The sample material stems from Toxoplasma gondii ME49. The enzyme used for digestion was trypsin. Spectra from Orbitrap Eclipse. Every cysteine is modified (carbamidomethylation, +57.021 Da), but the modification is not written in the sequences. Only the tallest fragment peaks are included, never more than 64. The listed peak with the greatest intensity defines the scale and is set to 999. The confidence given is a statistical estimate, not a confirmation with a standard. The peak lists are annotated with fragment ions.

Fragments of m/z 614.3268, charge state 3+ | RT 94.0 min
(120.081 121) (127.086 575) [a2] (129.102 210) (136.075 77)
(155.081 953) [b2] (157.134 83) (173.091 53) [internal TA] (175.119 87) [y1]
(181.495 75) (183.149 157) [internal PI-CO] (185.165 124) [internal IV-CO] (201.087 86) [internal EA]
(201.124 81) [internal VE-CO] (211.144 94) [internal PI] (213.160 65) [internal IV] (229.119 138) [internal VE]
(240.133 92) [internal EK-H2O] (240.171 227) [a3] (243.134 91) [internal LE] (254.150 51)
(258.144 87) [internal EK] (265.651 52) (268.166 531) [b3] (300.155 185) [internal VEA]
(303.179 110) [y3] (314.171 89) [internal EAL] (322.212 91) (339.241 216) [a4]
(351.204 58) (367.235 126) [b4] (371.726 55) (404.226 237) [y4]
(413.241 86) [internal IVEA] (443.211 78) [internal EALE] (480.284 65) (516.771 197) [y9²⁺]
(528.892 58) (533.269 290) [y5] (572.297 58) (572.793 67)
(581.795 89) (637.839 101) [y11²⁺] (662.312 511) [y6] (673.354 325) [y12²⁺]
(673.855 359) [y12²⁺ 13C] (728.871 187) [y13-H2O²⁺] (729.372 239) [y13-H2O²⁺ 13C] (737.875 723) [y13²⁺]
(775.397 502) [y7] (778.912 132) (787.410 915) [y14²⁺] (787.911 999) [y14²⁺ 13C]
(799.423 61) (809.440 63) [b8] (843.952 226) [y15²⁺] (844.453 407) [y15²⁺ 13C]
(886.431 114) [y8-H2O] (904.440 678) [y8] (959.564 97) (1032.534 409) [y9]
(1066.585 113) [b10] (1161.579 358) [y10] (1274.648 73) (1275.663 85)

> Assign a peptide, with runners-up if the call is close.
GPIVEALEKELEETAGR (99%)

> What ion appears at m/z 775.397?
That's y7 at m/z 775.397, in other words the last 7 residues (LEETAGR), charge 1+.

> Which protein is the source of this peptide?
Uncharacterized protein (TGME49_314480, S8ER74), residues 598 to 614.

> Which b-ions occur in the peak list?
b2, b3, b4, b8 and b10.